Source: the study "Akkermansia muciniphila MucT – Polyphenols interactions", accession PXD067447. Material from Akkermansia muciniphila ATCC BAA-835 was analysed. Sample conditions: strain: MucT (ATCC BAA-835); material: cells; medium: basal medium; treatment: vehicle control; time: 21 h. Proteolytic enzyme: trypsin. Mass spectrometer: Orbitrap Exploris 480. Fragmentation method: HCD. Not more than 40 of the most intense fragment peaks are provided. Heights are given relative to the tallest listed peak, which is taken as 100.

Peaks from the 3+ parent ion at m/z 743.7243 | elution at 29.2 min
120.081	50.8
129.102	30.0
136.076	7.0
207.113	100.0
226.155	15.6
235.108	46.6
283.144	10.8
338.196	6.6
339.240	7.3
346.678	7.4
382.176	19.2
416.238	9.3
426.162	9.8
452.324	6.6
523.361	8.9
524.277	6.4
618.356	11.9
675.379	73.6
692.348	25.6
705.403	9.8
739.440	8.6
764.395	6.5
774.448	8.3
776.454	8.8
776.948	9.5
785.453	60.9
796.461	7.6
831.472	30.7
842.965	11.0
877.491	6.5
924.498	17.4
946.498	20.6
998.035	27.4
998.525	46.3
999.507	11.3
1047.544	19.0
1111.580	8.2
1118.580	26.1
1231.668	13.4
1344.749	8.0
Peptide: SFFYDPKLIATDGVGGQSAKK - very strong, 99%
Modifications: none; Molecular formula: C102H157N25O31; Calculated mass: 2228.1477 Da; Share of listed intensity explained: 81%; Cleavages seen: 13 of 20; Protein: GTPase Obg (obg, B2UQ30); Organism: Akkermansia muciniphila; Neutral mass: 2228.151 Da
What each peak is: 207.113 [a2]; 675.379 [y7]; 785.453 [y16++]; 120.081 [immonium F]; 235.108 [b2]; 831.472 [y9]; 129.102 [y1-H2O]; 998.035 [y19++]; 1118.580 [y12]; 946.498 [y10]; 382.176 [b3]; 1047.544 [y11]; 924.498 [y18++]; 226.155 [internal PK]; 1231.668 [y13]; 618.356 [y6]; 842.965 [y17++]; 416.238 [y9++]; 523.361 [internal PKLIA]; 776.454 [y16-H2O++]; 774.448 [y8]; 1111.580 [b9]; 1344.749 [y14]; 339.240 [internal PKL]; 136.076 [immonium Y]; 338.196 [y7++]; 452.324 [internal PKLI]; 524.277 [y11++]